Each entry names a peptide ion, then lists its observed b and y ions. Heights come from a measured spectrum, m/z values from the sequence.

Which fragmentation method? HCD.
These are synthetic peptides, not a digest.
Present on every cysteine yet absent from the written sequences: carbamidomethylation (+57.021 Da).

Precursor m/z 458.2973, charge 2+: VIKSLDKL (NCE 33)
(132.10; 330) y1
(213.16; 160) b2
(260.20; 160) y2
(341.25; 20) b3
(352.22; 230) y6++
(375.22; 120) y3
(408.76; 110) y7++
(428.29; 40) b4
(488.31; 60) y4
(541.37; 20) b5
(575.34; 420) y5
(656.40; 60) b6
(703.43; 999) y6
(816.52; 170) y7

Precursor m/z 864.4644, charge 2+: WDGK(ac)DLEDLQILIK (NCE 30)
(147.11; 759) y1
(260.20; 999) y2
(302.11; 230) b2
(359.14; 180) b3
(373.28; 899) y3
(486.36; 440) y4
(529.24; 529) b4
(644.27; 220) b5
(727.51; 140) y6
(842.53; 559) y7
(971.58; 779) y8
(1084.66; 619) y9
(1199.69; 989) y10
(1242.56; 190) b10
(1426.82; 230) y12
(1541.84; 240) y13

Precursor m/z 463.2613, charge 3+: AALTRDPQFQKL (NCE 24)
(132.10; 20) y1
(143.08; 250) b2
(256.17; 30) b3
(257.16; 10) b5++
(260.20; 80) y2
(380.72; 90) y6++
(388.26; 20) y3
(427.23; 10) b8++
(516.29; 50) y8++
(535.32; 90) y4
(566.81; 490) y9++
(623.35; 999) y10++
(628.34; 50) b6
(628.84; 10) b11++
(658.87; 200) y11++
(760.44; 60) y6

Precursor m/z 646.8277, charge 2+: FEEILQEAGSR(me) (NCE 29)
(189.13; 100) y1
(277.12; 490) b2
(331.17; 60) y6++
(333.19; 120) y3
(387.71; 20) y7++
(404.23; 250) y4
(406.16; 549) b3
(519.24; 190) b4
(533.27; 380) y5
(632.33; 30) b5
(661.33; 689) y6
(774.41; 999) y7
(887.49; 370) y8
(1016.54; 509) y9
(1145.58; 30) y10